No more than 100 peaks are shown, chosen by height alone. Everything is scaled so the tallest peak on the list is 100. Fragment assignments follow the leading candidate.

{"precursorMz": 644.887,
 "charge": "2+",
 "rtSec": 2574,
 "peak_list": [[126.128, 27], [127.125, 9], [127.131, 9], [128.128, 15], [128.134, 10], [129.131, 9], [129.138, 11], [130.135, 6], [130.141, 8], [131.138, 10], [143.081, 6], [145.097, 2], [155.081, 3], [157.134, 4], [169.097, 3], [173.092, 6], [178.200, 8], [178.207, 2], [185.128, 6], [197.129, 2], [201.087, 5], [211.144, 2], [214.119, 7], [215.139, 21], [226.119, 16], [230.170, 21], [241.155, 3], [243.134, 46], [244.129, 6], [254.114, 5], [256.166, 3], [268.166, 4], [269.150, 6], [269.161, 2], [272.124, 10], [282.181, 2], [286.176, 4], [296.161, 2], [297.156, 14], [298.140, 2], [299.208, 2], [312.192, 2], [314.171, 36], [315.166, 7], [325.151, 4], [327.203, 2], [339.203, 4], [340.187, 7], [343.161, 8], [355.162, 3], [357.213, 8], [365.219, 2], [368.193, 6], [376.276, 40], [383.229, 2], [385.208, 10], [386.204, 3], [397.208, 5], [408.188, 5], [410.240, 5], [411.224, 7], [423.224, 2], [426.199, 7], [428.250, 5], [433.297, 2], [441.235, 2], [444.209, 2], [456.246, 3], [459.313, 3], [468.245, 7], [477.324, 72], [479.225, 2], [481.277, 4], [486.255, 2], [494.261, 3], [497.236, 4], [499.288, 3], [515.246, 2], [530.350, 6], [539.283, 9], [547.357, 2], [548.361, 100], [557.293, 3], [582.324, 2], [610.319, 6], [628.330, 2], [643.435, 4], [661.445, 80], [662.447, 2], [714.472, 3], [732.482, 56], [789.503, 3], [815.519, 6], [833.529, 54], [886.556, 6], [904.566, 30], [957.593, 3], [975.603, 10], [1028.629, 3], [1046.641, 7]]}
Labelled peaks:
* 376.276 = y1
* 477.324 = y2
* 548.361 = y3
* 661.445 = y4
* 732.482 = y5
* 833.529 = y6
* 904.566 = y7
* 975.603 = y8
* 1046.641 = y9
* 243.134 = b2
* 314.171 = b3
* 385.208 = b4
* 456.246 = b5
* 557.293 = b6
* 628.330 = b7
* 459.313 = y2-H2O
* 530.350 = y3-H2O
* 643.435 = y4-H2O
* 714.472 = y5-H2O
* 815.519 = y6-H2O
* 886.556 = y7-H2O
* 957.593 = y8-H2O
* 1028.629 = y9-H2O
* 296.161 = b3-H2O
* 539.283 = b6-H2O
* 610.319 = b7-H2O
* 215.139 = a2
* 286.176 = a3
* 357.213 = a4
* 428.250 = a5
* 143.081 = internal-AA
* 145.097 = internal-AT-CO
* 155.081 = internal-AT-H2O
* 157.134 = internal-AL-CO
* 173.092 = internal-AT
* 185.128 = internal-AL
* 201.087 = internal-EA
* 214.119 = internal-AAA
* 226.119 = internal-AAT-H2O
* 244.129 = internal-AAT
* 254.114 = internal-EAA-H2O
* 256.166 = internal-ALA
* 272.124 = internal-EAA
* 315.166 = internal-AAAT
* 343.161 = internal-EAAA
* 230.170 = whole tag
* 126.128 = reporter ion
* 127.125 = reporter ion
* 127.131 = reporter ion
* 128.128 = reporter ion
* 128.134 = reporter ion
* 129.131 = reporter ion
* 129.138 = reporter ion
* 130.135 = reporter ion
* 130.141 = reporter ion
* 131.138 = reporter ion
* 662.447 = y4 M+1
Putative IDs: {"LEAAATALATK[+229.1629]": "near certain, 99%"}
Elemental formula: C54[13C]4H102N13[15N]O18
Matched intensity: 85%
Bond coverage: 9 of 10
Organism: Mus musculus

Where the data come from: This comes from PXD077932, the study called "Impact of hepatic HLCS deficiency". Sample organism: Mus musculus. Sample details: run type: fraction series; material: liver; genotype: Hlcs floxed; time: 24 h fasted; tmt mix: eGFP-injected control and iCre-injected Hlcs liver knockout; fraction: 14. Digestion: trypsin. The instrument in this experiment was Orbitrap Fusion Lumos; ions were fragmented by HCD.